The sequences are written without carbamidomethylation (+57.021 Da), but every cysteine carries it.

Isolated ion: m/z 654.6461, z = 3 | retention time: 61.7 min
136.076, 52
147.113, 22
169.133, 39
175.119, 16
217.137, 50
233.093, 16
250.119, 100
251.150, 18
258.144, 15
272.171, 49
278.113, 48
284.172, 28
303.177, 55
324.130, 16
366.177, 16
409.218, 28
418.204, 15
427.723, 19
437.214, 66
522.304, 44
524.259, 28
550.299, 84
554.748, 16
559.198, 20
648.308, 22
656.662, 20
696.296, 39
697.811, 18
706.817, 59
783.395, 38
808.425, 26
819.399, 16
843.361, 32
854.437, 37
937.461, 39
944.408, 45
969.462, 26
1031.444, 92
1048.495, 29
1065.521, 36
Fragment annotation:
147.113: y1 +K
284.172: y2 +H
783.395: y6
854.437: y7 +A
427.723: y7++
969.462: y8 +D
706.817: y13++
437.214: b4
550.299: b5 +I
819.399: b8 +PGD
554.748: b11++ +SSD
697.811: y13-H2O++
409.218: a4
522.304: a5
324.130: ADH internal
366.177: DHI internal
559.198: PGDSSD internal
Sequence: LADHIPGDSSDAEEQLHK - 90%
Mods: none | Molecular formula: C82H128N24O32 | Monoisotopic mass: 1960.9126 Da | Precursor error: +1.9 ppm | Bonds covered: 8 of 17 | From protein: KAT8 regulatory NSL complex subunit 1 (KANSL1, Q7Z3B3) | Residues the ladder does not order: L1-H4, P6-D8, E13-L16

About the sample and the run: Species of origin: Homo sapiens. Sample details: material: peripheral blood mononuclear cell nuclear extract; treatment: none (nuclear proteome); extract: nuclear extract, FASP digest; method: label-free, SAX fractionation; fraction: SAX pH 6. Fragmentation: HCD.